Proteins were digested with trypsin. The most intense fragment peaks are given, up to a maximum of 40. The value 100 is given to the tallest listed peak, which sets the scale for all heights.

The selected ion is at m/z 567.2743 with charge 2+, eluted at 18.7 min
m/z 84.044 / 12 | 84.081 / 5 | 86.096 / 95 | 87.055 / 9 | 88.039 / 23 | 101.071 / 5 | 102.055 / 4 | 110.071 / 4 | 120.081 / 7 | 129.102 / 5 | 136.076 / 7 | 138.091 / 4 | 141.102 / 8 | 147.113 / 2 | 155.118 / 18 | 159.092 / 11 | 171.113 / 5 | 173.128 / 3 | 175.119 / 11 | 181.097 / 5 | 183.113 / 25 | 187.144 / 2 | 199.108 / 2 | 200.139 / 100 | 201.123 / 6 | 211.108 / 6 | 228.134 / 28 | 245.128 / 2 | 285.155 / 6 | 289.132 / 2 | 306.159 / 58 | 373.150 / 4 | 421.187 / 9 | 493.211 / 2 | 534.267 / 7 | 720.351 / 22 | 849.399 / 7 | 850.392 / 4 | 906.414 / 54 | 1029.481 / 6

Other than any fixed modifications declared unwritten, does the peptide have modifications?
No, none to report.

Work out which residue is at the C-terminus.
Arginine (R).

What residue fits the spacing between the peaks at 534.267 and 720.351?
Measured gap 186.084 versus residue mass 186.079: a match to tryptophan (W).

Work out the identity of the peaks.
175.119: y1+, 306.159: y2+, 421.187: y3+, 534.267: y4+, 720.351: y5+, 849.399: y6+, 906.414: y7+, 228.134: b2+, 285.155: b3+, 289.132: y2-NH3+, 211.108: b2-NH3+, 87.055: a1+, 200.139: a2+, 171.113: internal LG, 373.150: internal GEW, 84.044: imm E-H2O, 86.096: imm L/I, 88.039: imm D, 102.055: imm E, 159.092: imm W, 850.392: y6+ iso1

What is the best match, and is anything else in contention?
NLGEWLDMR [0.99]

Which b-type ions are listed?
b2 and b3.

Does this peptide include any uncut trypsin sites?
None were missed.

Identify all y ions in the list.
y1, y2, y3, y4, y5, y6 and y7.